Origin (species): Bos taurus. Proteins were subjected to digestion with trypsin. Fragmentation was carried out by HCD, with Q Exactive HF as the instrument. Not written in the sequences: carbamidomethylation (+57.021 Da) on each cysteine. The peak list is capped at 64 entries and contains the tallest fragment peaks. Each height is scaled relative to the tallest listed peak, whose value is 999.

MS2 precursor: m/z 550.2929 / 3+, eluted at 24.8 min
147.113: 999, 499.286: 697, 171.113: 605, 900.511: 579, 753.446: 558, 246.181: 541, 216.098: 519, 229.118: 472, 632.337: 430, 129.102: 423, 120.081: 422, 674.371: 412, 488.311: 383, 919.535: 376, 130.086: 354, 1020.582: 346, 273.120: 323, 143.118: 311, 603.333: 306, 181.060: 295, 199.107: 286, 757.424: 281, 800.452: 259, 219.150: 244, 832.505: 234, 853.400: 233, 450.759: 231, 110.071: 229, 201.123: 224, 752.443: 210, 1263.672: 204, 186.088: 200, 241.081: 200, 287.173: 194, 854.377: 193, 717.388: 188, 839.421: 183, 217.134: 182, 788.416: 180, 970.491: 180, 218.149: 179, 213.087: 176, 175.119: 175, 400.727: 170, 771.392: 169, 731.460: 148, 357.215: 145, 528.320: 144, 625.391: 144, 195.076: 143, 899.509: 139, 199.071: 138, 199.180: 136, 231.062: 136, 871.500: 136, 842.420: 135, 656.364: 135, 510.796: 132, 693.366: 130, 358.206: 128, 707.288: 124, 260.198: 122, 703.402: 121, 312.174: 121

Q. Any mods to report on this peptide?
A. No reportable modification.

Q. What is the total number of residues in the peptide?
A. 16 residues in total.

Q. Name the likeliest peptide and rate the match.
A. SQGLGGETSTFRPIAK
Certainty: confident

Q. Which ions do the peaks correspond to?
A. imm(F) = 120.081; y1-H2O+ = 129.102; y1-NH3+ = 130.086; y1+ = 147.113; b2-NH3+ = 199.071; y2-NH3+ = 201.123; b2+ = 216.098; y2+ = 218.149; b3+ = 273.120; y9++ = 510.796; y12++ = 632.337; y14++ = 717.388; y6+ = 731.460; y7+ = 832.505; y8+ = 919.535; y9+ = 1020.582; y12+ = 1263.672

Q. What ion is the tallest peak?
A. The peak at m/z 147.113 is the ion y1+, which here means the last residue (K), charge 1+.